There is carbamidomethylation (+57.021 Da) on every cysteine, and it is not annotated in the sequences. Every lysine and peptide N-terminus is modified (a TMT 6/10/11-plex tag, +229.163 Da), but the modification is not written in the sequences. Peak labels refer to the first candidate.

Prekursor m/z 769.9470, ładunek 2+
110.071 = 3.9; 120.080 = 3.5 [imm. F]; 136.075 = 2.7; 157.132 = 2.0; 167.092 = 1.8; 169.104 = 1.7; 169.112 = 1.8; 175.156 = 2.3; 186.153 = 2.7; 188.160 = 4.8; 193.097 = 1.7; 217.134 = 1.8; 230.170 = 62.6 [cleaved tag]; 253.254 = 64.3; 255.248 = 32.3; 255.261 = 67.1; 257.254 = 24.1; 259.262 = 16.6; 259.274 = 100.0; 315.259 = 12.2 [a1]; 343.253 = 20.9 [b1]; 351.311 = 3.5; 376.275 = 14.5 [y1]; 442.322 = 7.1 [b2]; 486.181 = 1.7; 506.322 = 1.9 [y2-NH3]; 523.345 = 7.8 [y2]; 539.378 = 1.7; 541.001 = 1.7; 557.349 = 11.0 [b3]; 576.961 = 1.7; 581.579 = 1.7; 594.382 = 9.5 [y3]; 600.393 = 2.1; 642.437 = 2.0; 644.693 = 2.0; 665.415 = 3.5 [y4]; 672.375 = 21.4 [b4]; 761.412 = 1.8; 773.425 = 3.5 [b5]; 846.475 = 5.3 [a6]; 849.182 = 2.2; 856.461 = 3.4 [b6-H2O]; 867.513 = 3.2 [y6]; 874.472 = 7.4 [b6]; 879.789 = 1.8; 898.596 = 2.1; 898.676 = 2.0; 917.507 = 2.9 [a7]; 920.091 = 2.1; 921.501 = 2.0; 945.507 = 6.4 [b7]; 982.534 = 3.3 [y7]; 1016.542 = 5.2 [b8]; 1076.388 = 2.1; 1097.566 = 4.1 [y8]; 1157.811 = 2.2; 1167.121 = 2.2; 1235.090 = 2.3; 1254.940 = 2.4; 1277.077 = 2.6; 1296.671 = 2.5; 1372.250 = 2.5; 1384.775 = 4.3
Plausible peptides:
* LVDDTTAAFK [firm]
Modified residues: only the fixed ones
Precursor mass error: +2.4 ppm
Backbone bonds with an ion: 9 of 9
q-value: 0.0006
Protein match: U1 small nuclear ribonucleoprotein C (MGAL_10B028598, A0A8B6DKA4)
Protein positions: 48-57
Taxon: Mytilus galloprovincialis
Precursor neutral mass: 1537.879 Da
Stretches of unproven order: none

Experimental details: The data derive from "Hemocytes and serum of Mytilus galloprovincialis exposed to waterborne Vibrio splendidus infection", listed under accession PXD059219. The sample derives from Mytilus galloprovincialis. Sample conditions: run type: fraction series; material: hemocytes; tmt mix: 5 control and 5 Vibrio splendidus infected pools; fraction: high pH fraction 5. Proteolysis: trypsin. The spectra were recorded on LTQ Orbitrap Elite.